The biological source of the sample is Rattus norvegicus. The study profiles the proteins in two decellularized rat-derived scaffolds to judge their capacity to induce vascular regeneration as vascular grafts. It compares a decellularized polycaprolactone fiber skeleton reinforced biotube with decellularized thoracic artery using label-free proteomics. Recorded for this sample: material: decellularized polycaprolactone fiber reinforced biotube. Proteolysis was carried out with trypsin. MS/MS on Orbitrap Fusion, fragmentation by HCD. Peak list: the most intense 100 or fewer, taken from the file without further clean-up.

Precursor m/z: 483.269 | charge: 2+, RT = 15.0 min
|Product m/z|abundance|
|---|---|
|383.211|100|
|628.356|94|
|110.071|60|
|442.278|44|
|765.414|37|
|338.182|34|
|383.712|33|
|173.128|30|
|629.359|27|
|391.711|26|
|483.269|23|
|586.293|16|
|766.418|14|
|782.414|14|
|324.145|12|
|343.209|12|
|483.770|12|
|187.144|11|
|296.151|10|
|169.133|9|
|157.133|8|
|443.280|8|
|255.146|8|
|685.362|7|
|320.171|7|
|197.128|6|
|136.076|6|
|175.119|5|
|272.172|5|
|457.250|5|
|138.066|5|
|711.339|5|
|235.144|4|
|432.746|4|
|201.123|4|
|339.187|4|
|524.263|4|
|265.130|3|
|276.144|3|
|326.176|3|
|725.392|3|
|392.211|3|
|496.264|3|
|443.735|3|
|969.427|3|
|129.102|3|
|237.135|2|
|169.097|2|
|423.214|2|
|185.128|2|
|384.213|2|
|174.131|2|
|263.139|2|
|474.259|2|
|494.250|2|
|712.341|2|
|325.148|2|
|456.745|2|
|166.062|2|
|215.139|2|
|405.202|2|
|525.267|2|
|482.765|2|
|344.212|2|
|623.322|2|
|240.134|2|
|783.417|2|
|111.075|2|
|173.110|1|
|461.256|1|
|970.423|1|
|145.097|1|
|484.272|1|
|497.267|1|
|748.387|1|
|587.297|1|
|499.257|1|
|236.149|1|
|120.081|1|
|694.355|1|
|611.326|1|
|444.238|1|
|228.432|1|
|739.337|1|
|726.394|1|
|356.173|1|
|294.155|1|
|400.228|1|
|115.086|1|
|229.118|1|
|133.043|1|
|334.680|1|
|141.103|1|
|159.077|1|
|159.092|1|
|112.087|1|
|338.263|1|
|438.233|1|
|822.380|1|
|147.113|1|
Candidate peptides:
- TVHWVAPR | 99%
Modified residues: none | Calculated mass: 964.5243 Da | Explained intensity: 76% | Bond coverage: 7 of 7 | Protein: Fibronectin (Fn1, P04937) | Precursor neutral mass: 964.523 Da
Labelled peaks: 110.07 -> imm H, 111.08 -> imm H 13C, 112.09 -> imm R-NH3, 141.10 -> AP-CO internal, 159.09 -> imm W, 169.10 -> AP internal, 173.13 -> a2, 174.13 -> a2 13C, 175.12 -> y1, 201.12 -> b2, 237.14 -> VH internal, 255.15 -> y2-NH3, 272.17 -> y2, 296.15 -> HW-CO internal, 320.17 -> b3-H2O, 324.15 -> HW internal, 325.15 -> HW internal 13C, 338.18 -> b3, 339.19 -> b3 13C, 343.21 -> y3, 344.21 -> y3 13C, 383.21 -> y6++, 383.71 -> y6++ 13C, 384.21 -> y6++ 13C2, 423.21 -> VHW internal, 432.75 -> y7++, 442.28 -> y4, 443.28 -> y4 13C, 474.26 -> precursor-H2O++, 483.27 -> precursor++, 483.77 -> precursor++ 13C, 484.27 -> precursor++ 13C2, 494.25 -> HWVA internal, 496.26 -> a4, 497.27 -> a4 13C, 524.26 -> b4, 525.27 -> b4 13C, 611.33 -> y5-NH3, 628.36 -> y5, 629.36 -> y5 13C, 748.39 -> y6-NH3, 765.41 -> y6, 766.42 -> y6 13C